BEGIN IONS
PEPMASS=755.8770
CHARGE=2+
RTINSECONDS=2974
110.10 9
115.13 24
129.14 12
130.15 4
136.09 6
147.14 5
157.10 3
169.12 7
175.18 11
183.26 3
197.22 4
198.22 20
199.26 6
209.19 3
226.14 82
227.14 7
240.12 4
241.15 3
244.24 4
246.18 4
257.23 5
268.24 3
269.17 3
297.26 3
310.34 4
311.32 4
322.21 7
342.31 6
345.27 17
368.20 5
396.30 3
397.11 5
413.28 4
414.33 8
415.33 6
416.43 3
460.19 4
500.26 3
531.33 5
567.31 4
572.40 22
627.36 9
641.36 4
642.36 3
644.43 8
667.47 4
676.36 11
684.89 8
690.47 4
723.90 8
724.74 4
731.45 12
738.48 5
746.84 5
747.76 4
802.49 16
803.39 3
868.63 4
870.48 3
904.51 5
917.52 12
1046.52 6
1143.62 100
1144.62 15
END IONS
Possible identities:
1) AAPQPEDASLADAVR (0.99)
PTMs: none
Monoisotopic mass: 1509.7423 Da
Intensity explained: 49%
Backbone bonds with an ion: 12 of 14
Neutral mass: 1509.739 Da
Residues the ladder does not order: A13-V14
What each peak is: 115.13 a2; 157.10 y1-H2O; 175.18 y1; 240.12 b3; 257.23 y2-NH3; 345.27 y3; 368.20 b4; 460.19 y4; 531.33 y5; 572.40 y11²⁺; 627.36 y6-NH3 or y12-H2O²⁺; 644.43 y6; 684.89 y13²⁺; 731.45 y7; 802.49 y8; 803.39 y8+i; 917.52 y9; 1046.52 y10; 1143.62 y11; 1144.62 y11+i

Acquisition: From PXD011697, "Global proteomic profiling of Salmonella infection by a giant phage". Conditions of this sample: organism: Salmonella enterica serovar Typhimurium; material: cells; medium: M9CA medium with glucose. Digestion protease: trypsin. Acquired on Orbitrap Fusion Lumos. Fragment m/z values are accurate only to about 0.5.